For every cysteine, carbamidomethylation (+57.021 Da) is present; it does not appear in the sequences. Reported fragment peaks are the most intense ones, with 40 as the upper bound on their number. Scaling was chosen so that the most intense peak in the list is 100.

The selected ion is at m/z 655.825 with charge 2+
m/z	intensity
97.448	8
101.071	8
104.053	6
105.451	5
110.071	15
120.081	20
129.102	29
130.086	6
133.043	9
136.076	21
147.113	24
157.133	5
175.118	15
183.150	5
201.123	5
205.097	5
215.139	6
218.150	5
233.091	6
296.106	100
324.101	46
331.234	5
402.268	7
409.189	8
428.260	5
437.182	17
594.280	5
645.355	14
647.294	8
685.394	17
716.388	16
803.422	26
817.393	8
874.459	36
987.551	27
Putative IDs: {"CYIASAGADALAK": "99%"}
Modified residues: only the fixed ones; Chemical formula: C56H91N15O19S; Explained intensity: 73%; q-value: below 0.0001; From protein: Striatin (Strn, O55106)
Annotation:
ion	m/z
a2	296.106
b2	324.101
y10	874.459
y1-18	129.102
y11	987.551
y9	803.422
y1	147.113
imm(Y)	136.076
b3	437.182
y8	716.388
y7	645.355
a1	133.043
a3	409.189
y4	402.268
y1-17	130.086
y2-17	201.123
y2	218.150
y3	331.234

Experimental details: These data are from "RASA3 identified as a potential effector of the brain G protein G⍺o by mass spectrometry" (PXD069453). This one is from Mus musculus. Recorded for this sample: material: whole brain lysate immunoprecipitate; treatment: control IgG IP; extract: gel plug in-gel tryptic digest. Digestion protease: trypsin. Measurements were performed with Q Exactive Plus as the instrument.